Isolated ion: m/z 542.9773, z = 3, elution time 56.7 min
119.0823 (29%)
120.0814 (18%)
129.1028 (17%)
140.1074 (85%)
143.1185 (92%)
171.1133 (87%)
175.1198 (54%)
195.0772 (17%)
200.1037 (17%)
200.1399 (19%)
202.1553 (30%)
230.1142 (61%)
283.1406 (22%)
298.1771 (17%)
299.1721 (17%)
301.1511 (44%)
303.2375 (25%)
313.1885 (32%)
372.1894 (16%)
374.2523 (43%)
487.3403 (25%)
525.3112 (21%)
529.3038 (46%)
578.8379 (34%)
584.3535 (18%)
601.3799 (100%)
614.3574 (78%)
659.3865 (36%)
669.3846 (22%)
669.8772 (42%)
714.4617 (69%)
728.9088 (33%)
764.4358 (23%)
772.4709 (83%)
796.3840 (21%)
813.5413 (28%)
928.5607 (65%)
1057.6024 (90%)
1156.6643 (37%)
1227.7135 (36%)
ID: VATQAVEDVLNIAKR (99%)
Modified residues: none
Monoisotopic mass: 1625.9101 Da
Precursor mass error: +0.0 ppm
Intensity explained: 75%
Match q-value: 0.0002
Source protein: NAD kinase 2, mitochondrial (NADK2, Q4G0N4)
Position in protein: 326-340
Neutral mass: 1625.910 Da
Residues whose order the peaks leave open: T3-Q4, A13-K14
Labelled peaks:
175.1198 → y1
374.2523 → y3
487.3403 → y4
601.3799 → y5
714.4617 → y6
813.5413 → y7
928.5607 → y8
1057.6024 → y9
529.3038 → y9++
1156.6643 → y10
578.8379 → y10++
1227.7135 → y11
614.3574 → y11++
728.9088 → y13++
764.4358 → y14++
171.1133 → b2
584.3535 → y5-NH3
669.3846 → y12-H2O++
669.8772 → y12-NH3++
796.3840 → b8-H2O
143.1185 → a2
200.1037 → internal QA
200.1399 → internal AK
230.1142 → internal TQ
283.1406 → internal ATQ-H2O
299.1721 → internal QAV
301.1511 → internal ATQ
372.1894 → internal ATQA

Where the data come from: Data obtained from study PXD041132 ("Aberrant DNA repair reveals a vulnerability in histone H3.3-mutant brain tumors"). Taxon: Homo sapiens. Sample details: strain: U2OS; material: cells (histone gel bands from total extract). Proteins were proteolysed with trypsin. Acquisition details: instrument Q Exactive HF, fragmentation HCD.